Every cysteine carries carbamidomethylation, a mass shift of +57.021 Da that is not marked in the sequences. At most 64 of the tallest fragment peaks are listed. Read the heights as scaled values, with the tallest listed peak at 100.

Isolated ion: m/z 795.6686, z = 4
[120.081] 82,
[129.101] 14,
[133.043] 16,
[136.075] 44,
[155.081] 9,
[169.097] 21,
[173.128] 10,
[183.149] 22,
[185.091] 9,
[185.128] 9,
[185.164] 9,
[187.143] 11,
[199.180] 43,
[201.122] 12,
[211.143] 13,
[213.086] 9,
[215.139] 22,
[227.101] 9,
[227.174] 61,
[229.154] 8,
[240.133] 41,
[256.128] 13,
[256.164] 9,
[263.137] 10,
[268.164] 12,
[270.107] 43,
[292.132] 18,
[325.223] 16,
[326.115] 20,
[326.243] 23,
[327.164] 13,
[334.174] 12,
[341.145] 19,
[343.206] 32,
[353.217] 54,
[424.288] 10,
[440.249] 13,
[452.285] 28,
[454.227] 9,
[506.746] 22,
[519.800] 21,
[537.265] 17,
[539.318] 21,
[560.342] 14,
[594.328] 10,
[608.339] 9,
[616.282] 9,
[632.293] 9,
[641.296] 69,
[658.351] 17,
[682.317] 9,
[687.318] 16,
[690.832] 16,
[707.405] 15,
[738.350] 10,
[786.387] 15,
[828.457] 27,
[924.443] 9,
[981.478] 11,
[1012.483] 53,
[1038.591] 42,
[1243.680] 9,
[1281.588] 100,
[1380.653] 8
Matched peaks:
y5 616.282
y6 687.318
y7 786.387
y9 1012.483
y9++ 506.746
y12 1281.588
y12++ 641.296
y13 1380.653
y13++ 690.832
b2 227.174
b3 326.243
b5 560.342
b6 707.405
y1-H2O 129.101
y12-H2O++ 632.293
y13-NH3++ 682.317
b11-H2O 1243.680
a2 199.180
int. PG 155.081
int. PA 169.097
int. TV-CO 173.128
int. SP 185.091
int. AL 185.128
int. LT-CO 187.143
int. TV 201.122
int. PD 213.086
int. LT 215.139
int. PE 227.101
int. PAA 240.133
int. SPA 256.128
int. AAL 256.164
int. VY 263.137
int. PGD 270.107
int. SPAA 327.164
int. VYA 334.174
int. PDQ 341.145
int. PAAL 353.217
int. PAALV 452.285
int. PDQL 454.227
immonium F 120.081
immonium C(cam) 133.043
immonium Y 136.075
ID: LLVYAFPDQLTVSPAALVPGDPEVACTAHK (confidence 0.90)
Chemical formula: C145H227N35O43S; Monoisotopic mass: 3178.6373 Da; Precursor error: +2.5 ppm; From protein: Mucosal addressin cell adhesion molecule 1 (MADCAM1, Q13477); Taxon: Homo sapiens

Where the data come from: The sample originates from Homo sapiens. The sample: material: urine; clinical group: healthy; extract: protein fraction (ultrafiltration retentate, digested); fraction: fraction 3-5; method: LC-MS/MS, Q Exactive. Frag. method: HCD.